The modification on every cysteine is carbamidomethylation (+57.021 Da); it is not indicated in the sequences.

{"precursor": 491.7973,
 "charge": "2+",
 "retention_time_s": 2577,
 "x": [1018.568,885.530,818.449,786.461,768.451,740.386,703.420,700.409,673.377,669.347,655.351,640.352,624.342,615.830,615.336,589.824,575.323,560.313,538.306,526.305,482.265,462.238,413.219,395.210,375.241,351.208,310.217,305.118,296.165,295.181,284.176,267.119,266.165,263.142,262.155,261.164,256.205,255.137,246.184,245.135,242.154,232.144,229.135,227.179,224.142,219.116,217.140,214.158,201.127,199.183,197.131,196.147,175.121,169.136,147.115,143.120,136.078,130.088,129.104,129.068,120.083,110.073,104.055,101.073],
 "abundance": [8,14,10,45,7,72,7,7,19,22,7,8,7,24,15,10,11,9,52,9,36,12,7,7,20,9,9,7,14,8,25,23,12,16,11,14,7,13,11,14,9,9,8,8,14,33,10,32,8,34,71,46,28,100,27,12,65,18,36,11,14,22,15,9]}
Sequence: PVLFLEHK
Match confidence: near certain, 99%
Mods: none
Calculated monoisotopic mass: 981.5648 Da
Intensity explained: 35%
Bond coverage: 7 of 7
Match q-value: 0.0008
Observed mass: 981.580 Da
Specificity: one end was not made by the enzyme
Order taken from the database: none
Marked peaks: H immonium (110.073); F immonium (120.083); y1-H2O (129.104); y1-NH3 (130.088); y1 (147.115); a2 (169.136); b2 (197.131); y2-H2O (266.165); y2 (284.176); b3 (310.217); y3-H2O (395.210); y3 (413.219); y4 (526.305); y5 (673.377); y6-H2O (768.451); y6 (786.461); y7 (885.530)

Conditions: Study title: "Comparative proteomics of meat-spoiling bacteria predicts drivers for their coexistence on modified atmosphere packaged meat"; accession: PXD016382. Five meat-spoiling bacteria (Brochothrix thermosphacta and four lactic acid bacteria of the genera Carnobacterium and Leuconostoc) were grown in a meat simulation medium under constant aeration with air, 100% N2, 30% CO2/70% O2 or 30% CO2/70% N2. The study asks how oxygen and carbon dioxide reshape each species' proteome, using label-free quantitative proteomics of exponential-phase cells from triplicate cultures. Sample details: material: bacterial cells; medium: meat simulation medium; time: exponential growth phase. Cleavage enzyme: trypsin. The mass spectrometer used was Q Exactive HF-X, with HCD as the fragmentation method.